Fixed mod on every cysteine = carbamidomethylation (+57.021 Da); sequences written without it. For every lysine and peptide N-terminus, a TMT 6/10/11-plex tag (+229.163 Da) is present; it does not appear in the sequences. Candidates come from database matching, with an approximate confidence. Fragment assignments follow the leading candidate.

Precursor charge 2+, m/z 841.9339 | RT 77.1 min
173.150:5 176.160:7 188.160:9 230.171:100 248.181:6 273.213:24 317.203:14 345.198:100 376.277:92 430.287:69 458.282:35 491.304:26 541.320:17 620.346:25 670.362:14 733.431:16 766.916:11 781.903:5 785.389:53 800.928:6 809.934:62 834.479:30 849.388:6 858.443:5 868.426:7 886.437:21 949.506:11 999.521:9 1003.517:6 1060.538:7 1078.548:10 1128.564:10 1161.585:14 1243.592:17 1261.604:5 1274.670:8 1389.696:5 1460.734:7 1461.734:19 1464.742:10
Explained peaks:
230.171 → intact tag
317.203 → a(1)
345.198 → b(1)
376.277 → y(1)
430.287 → a(2)
458.282 → b(2)
491.304 → y(2)
541.320 → b(3)-CH4SO
620.346 → y(3)
670.362 → b(4)-CH4SO
733.431 → y(4)
785.389 → b(5)-CH4SO
809.934 → precursor-CH4SO++
834.479 → y(5)
849.388 → b(5)
886.437 → b(6)-CH4SO
949.506 → y(6)
999.521 → b(7)-CH4SO
1060.538 → y(7)-H2O
1078.548 → y(7)
1128.564 → b(8)-CH4SO
1161.585 → y(8)-CH4SO
1243.592 → b(9)-CH4SO
1274.670 → y(9)-CH4SO
Possible identities:
  DIM[Oxidation]EDTIEDK | 0.99
Mods: oxidation on M3
Elemental formula: C65[13C]8H121N13[15N]2O27S
Precursor mass error: +2.8 ppm
Matched intensity: 85%
Backbone bonds with an ion: 9 of 9
Species: Mus musculus
Measured neutral mass: 1681.853 Da

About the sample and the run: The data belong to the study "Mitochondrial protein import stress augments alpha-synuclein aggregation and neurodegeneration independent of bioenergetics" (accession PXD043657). The sample material stems from Mus musculus. Recorded for this sample: material: spinal cord, Triton X-100 insoluble fraction; extract: 0.5% Triton X-100 insoluble fraction. The enzyme used for digestion was trypsin. The instrument used was Orbitrap Fusion Lumos.